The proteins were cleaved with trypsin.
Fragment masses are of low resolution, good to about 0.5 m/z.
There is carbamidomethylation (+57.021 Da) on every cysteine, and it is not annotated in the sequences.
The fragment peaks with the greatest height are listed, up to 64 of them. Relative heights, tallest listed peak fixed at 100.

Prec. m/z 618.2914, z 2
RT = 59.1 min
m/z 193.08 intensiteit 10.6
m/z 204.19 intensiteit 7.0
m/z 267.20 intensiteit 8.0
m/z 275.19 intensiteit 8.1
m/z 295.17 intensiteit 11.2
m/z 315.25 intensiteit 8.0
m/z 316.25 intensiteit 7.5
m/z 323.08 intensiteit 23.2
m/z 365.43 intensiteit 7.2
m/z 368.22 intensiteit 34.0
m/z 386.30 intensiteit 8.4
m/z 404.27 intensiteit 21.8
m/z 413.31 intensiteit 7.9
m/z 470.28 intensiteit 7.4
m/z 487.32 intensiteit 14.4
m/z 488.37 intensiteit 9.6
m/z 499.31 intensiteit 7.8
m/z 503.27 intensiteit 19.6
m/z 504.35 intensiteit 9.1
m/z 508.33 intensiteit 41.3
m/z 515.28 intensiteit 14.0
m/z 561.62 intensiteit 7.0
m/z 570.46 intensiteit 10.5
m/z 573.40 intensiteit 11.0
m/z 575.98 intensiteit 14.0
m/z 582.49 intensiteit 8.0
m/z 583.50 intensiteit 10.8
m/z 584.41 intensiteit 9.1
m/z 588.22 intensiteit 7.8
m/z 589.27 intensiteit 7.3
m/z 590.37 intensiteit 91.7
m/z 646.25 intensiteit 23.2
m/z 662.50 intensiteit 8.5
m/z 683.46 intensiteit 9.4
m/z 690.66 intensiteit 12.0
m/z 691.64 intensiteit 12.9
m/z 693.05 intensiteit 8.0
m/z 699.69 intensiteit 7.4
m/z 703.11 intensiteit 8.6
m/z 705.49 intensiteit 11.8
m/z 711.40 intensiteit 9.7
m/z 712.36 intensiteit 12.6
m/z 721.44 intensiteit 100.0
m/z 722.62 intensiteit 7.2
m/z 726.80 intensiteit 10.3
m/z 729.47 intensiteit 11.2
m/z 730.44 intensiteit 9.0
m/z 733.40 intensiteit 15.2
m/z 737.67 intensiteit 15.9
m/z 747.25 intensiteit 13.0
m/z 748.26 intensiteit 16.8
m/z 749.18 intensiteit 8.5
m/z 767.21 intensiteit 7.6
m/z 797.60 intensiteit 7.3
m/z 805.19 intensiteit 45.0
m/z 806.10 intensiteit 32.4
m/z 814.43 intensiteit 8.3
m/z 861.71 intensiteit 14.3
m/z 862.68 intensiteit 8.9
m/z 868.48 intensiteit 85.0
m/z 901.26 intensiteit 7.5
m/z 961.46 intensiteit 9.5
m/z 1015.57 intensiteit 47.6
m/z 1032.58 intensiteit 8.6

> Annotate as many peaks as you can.
204.19 y2, 275.19 y3, 404.27 y4, 503.27 y5, 590.37 y6, 721.44 y7, 868.48 y8, 1015.57 y9, 508.33 y9²⁺, 368.22 b3, 515.28 b4, 646.25 b5, 733.40 b6, 961.46 b8, 1032.58 b9, 386.30 y4-H2O, 499.31 y9-H2O²⁺, 814.43 b7-H2O, 193.08 a2, 487.32 a4, 722.62 y7 iso1

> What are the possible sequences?
GYFFMSVEAGK
Assignment confidence: 0.99

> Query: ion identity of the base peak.
It is y7 at m/z 721.44: the last 7 residues (MSVEAGK), charge 1+.

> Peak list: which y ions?
y2, y3, y4, y5, y6, y7, y8 and y9.

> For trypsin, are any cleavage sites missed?
None present.

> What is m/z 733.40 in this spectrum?
The peak at m/z 733.40 is b6: the first 6 residues (GYFFMS), charge 1+.